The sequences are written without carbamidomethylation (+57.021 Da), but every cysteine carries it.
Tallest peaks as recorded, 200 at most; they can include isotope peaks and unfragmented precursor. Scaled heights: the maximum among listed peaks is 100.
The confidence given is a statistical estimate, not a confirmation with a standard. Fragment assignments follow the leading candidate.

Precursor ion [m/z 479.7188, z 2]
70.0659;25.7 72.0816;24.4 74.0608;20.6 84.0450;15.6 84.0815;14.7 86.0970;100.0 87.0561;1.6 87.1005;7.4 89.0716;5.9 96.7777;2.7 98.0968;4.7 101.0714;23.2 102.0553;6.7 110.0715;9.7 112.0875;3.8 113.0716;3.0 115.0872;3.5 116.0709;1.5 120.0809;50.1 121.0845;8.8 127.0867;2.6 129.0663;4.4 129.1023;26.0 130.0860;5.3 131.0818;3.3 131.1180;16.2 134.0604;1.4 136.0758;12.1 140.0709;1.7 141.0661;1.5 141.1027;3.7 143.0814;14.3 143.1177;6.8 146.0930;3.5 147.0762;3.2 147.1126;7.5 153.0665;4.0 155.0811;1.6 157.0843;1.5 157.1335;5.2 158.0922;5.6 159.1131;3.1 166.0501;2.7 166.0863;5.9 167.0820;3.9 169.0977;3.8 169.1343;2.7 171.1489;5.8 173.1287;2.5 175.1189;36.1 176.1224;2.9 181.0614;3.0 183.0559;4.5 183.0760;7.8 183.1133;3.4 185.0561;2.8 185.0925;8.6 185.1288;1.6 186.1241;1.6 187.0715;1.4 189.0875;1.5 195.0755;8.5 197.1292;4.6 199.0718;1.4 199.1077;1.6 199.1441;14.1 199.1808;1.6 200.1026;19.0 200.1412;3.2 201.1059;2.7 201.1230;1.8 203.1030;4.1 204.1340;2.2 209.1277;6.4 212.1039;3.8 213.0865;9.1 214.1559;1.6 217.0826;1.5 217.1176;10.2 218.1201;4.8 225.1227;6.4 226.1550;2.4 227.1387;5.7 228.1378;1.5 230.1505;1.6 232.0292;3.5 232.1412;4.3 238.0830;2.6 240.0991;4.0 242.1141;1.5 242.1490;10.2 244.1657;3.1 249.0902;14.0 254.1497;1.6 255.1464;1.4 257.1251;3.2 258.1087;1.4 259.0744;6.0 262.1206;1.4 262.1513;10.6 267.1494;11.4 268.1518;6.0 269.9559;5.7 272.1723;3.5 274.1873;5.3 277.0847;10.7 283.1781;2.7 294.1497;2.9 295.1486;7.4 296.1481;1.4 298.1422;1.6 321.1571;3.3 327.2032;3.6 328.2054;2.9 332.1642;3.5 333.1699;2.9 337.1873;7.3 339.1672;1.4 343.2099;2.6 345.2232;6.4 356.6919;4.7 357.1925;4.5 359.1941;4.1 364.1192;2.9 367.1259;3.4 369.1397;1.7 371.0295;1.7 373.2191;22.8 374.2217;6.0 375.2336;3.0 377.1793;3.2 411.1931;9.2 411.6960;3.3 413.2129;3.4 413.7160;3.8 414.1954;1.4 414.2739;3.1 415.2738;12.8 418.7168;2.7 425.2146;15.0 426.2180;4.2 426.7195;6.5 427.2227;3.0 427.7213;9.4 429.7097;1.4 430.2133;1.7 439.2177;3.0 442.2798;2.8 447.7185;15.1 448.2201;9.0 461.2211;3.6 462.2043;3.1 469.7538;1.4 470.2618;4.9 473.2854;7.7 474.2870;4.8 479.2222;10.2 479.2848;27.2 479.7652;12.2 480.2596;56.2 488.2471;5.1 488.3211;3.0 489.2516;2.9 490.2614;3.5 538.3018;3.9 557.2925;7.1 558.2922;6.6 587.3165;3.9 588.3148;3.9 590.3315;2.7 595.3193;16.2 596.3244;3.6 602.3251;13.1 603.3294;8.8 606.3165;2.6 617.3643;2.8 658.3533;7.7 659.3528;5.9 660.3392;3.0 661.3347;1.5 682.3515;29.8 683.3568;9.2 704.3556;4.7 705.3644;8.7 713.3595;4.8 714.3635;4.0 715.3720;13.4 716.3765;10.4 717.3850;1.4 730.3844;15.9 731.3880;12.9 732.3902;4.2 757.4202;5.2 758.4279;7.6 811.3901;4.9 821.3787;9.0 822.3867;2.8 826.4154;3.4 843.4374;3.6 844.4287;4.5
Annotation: 175.1189 -> y1 | 262.1513 -> y2 | 425.2146 -> y3 | 538.3018 -> y4 | 595.3193 -> y5 | 682.3515 -> y6 | 811.3901 -> y7 | 277.0847 -> b2 | 364.1192 -> b3 | 158.0922 -> y1-NH3 | 213.0865 -> b2-CH4SO | 259.0744 -> b2-H2O | 249.0902 -> a2 | 447.7185 -> parent-CH4SO^2+ | 84.0450 -> immonium E-H2O | 86.0970 -> immonium L/I | 102.0553 -> immonium E | 112.0875 -> immonium R-NH3 | 136.0758 -> immonium Y | 87.1005 -> immonium L/I 13C | 176.1224 -> y1 13C | 426.2180 -> y3 13C | 448.2201 -> parent-CH4SO^2+ 13C | 596.3244 -> y5 13C | 683.3568 -> y6 13C
Best candidate: M[Oxidation]ESGLYSR
How sure: 0.99
Calculated monoisotopic mass: 957.4226 Da | Precursor error: +0.5 ppm | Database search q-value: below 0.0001 | Neutral mass: 957.423 Da

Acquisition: The protein sample was treated with trypsin for digestion. Mass spectrometer: Q Exactive. Fragmentation method: HCD.